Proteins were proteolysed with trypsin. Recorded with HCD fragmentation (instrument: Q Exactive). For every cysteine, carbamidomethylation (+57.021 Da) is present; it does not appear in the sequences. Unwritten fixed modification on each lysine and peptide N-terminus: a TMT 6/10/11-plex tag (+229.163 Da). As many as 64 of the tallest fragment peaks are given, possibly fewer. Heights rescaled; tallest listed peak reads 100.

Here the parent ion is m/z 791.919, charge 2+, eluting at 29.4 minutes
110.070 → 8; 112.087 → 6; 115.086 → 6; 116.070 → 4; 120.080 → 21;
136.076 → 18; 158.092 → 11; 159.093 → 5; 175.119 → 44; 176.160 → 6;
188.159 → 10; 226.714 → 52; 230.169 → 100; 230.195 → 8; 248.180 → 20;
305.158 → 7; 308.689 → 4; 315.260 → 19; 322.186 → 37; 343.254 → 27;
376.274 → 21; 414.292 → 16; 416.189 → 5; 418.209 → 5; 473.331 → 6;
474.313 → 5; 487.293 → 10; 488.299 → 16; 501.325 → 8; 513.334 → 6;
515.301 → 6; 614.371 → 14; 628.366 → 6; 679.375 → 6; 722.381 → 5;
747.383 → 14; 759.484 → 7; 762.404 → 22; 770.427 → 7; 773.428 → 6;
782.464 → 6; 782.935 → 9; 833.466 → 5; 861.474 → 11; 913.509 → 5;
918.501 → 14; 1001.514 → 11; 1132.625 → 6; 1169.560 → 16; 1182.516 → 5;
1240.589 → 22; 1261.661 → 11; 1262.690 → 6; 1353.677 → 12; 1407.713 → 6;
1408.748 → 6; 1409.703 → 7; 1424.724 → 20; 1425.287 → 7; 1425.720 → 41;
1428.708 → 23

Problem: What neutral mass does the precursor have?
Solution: Taking the proton mass 1.00728 off the m/z and then multiplying by 2 gives 1581.823 Da.

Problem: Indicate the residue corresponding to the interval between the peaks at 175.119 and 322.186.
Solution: Gap: 147.067 | Match: phenylalanine (F) | Residue mass: 147.068

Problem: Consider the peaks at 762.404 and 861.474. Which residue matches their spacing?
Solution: Measured gap 99.070 versus residue mass 99.068: a match to valine (V).

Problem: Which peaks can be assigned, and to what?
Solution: 175.12 is y1+, 322.19 is y2+, 722.38 is y6+, 1169.56 is y10+, 1240.59 is y11+, 343.25 is b1+, 414.29 is b2+, 501.33 is b3+, 762.40 is b5+, 861.47 is b6+, 918.50 is b7+, 1132.63 is b9+, 1261.66 is b10+, 1408.75 is b11+, 158.09 is y1-NH3+, 305.16 is y2-NH3+, 1001.51 is b8-H2O+, 315.26 is a1+, 473.33 is a3+, 833.47 is a6+, 782.94 is parent-H2O++, 112.09 is imm(R-NH3), 120.08 is imm(F), 230.17 is cleaved tag

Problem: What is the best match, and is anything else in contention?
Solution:
  LASTCVGTLEFR (0.99)

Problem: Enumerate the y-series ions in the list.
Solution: y1, y2, y6, y10 and y11.